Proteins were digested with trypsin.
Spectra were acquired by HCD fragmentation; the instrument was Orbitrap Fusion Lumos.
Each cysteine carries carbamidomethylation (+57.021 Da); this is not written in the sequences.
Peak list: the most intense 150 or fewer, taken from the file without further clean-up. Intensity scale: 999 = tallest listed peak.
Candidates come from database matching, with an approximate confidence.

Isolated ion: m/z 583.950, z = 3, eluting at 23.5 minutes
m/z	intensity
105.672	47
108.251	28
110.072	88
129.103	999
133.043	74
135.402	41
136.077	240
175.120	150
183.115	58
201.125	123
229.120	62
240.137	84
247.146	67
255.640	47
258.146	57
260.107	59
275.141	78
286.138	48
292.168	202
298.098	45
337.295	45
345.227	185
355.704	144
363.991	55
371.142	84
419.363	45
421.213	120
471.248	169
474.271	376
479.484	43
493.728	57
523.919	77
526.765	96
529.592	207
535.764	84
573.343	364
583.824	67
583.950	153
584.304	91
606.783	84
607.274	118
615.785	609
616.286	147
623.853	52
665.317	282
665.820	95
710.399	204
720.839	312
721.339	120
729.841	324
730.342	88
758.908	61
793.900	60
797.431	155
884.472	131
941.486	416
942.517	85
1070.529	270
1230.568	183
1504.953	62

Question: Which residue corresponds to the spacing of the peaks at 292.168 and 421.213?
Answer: gap=129.045; residue=glutamate (E); residue mass=129.043

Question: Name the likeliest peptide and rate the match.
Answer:
#1 YKEVCEGSSHVEAVR	0.99

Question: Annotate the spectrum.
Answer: 110.07 imm(H), 133.04 imm(C(cam)), 136.08 imm(Y), 175.12 y1, 201.13 int. EV-28, 229.12 int. EV, 240.14 int. KE-18, 258.15 int. KE, 260.11 int. VC, 275.14 b2-17, 292.17 b2, 345.23 y3, 355.70 y6^2, 421.21 b3, 471.25 y9^2, 474.27 y4, 526.77 y10-18^2, 529.59 y14^3, 535.76 y10^2, 573.34 y5, 583.95 precursor^3, 606.78 y11-18^2, 607.27 y11-17^2, 615.79 y11^2, 616.29 y11^2 M+1, 665.32 y12^2, 665.82 y12^2 M+1, 710.40 y6, 720.84 y13-18^2, 721.34 y13-18^2 M+1, 729.84 y13^2, 730.34 y13^2 M+1, 797.43 y7, 884.47 y8, 941.49 y9, 1070.53 y10, 1230.57 y11